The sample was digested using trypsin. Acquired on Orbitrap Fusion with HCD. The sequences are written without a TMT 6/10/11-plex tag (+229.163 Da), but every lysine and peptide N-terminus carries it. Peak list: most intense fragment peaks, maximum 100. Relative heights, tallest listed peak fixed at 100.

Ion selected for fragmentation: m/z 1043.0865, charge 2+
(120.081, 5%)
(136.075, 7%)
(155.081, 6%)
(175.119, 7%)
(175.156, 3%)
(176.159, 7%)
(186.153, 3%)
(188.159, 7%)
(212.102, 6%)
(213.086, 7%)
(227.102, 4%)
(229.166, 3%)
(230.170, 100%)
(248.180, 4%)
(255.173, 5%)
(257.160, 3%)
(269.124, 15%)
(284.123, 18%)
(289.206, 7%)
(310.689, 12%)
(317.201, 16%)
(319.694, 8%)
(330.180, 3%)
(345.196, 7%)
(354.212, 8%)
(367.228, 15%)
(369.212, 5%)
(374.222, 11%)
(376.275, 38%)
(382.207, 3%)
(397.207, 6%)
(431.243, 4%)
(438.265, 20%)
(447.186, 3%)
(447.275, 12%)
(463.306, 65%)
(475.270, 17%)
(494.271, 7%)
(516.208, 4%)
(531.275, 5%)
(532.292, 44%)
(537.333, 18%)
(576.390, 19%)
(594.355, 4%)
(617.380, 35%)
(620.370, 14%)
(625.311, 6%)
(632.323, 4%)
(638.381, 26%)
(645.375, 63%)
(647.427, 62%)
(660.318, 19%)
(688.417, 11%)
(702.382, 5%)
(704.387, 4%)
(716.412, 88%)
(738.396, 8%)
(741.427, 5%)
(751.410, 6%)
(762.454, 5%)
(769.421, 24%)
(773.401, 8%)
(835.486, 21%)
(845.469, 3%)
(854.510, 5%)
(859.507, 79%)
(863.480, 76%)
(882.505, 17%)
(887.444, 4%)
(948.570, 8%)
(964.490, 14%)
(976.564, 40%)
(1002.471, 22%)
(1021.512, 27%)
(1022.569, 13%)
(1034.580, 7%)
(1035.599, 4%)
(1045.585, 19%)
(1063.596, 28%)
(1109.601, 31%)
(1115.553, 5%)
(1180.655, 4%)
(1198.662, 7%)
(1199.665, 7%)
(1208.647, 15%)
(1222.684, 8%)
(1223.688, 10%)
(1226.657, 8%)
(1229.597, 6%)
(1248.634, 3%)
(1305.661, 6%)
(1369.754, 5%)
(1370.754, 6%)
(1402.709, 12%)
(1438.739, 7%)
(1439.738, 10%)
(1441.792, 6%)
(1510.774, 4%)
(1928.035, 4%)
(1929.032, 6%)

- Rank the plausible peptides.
  SGTGLAFISYPDAISK (0.99)

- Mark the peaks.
  120.081 [imm. F] | 136.075 [imm. Y] | 213.086 [internal PD] | 230.170 [cleaved tag] | 284.123 [internal PDA] | 289.206 [a(1)] | 317.201 [b(1)] | 374.222 [b(2)] | 376.275 [y(1)] | 397.207 [internal PDAI] | 447.186 [internal YPDA] | 447.275 [a(3)] | 463.306 [y(2)] | 475.270 [b(3)] | 532.292 [b(4)] | 576.390 [y(3)] | 617.380 [a(5)] | 645.375 [b(5)] | 647.427 [y(4)] | 688.417 [a(6)] | 716.412 [b(6)] | 762.454 [y(5)] | 835.486 [a(7)] | 845.469 [b(7)-H2O] | 859.507 [y(6)] | 863.480 [b(7)] | 948.570 [a(8)] | 976.564 [b(8)] | 1022.569 [y(7)] | 1035.599 [a(9)] | 1045.585 [b(9)-H2O] | 1063.596 [b(9)] | 1109.601 [y(8)] | 1198.662 [a(10)] | 1199.665 [a(10) 13C] | 1208.647 [b(10)-H2O] | 1222.684 [y(9)] | 1223.688 [y(9) 13C] | 1226.657 [b(10)] | 1369.754 [y(10)] | 1370.754 [y(10) 13C] | 1438.739 [b(12)] | 1439.738 [b(12) 13C]

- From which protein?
  Sodium-dependent nutrient amino acid transporter 1 (NAAT1, Q9W4C5), residues 379 to 394.